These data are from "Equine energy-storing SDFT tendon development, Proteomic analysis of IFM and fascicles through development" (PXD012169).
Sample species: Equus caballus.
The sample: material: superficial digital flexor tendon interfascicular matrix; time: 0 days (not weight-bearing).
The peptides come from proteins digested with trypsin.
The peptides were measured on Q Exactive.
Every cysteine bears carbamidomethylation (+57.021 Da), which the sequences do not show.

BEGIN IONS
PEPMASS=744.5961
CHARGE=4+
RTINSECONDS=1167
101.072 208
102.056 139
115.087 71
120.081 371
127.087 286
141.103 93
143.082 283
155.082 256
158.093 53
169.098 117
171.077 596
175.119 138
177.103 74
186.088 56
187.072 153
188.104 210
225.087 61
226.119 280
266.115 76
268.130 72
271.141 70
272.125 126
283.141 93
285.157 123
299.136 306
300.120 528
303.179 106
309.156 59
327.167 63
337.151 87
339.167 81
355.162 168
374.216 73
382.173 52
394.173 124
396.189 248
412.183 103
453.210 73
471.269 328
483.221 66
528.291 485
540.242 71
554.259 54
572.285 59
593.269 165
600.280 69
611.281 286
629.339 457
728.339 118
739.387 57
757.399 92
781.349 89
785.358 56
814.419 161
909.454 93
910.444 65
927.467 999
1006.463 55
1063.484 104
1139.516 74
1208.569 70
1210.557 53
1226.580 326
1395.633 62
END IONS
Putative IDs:
- GPP[Oxidation]GASGAP[Oxidation]GPQGFQGPAGEP[Oxidation]GEP[Oxidation]GQTGPAGAR - fair
Labelled peaks: immonium Q at 101.072, immonium E at 102.056, immonium F at 120.081, a2 at 127.087, internal-PA-CO at 141.103, internal-P[Oxidation]G-CO at 143.082, b2 at 155.082, y1-NH3 at 158.093, internal-PA at 169.098, internal-P[Oxidation]G at 171.077, y1 at 175.119, internal-QG at 186.088, internal-GE at 187.072, internal-PQ at 226.119, b3 at 268.130, internal-GPQ at 283.141, internal-P[Oxidation]GQ at 299.136, internal-GEP[Oxidation] at 300.120, y3 at 303.179, internal-TGPA at 327.167, internal-PP[Oxidation]GA at 339.167, internal-PAGE at 355.162, y4 at 374.216, b5 at 396.189, internal-P[Oxidation]GPQG at 453.210, y5 at 471.269, b6 at 483.221, y6 at 528.291, b7 at 540.242, internal-P[Oxidation]GQTGP at 554.259, b8-H2O at 593.269, internal-P[Oxidation]GPQGF at 600.280, b8 at 611.281, y7 at 629.339, y8-H2O at 739.387, y8 at 757.399, b10 at 781.349, y9 at 814.419, y10-H2O at 909.454, y10-NH3 at 910.444, y10 at 927.467, b12 at 1006.463, b13 at 1063.484, y13-H2O at 1208.569, b14 at 1210.557, y13 at 1226.580, b16 at 1395.633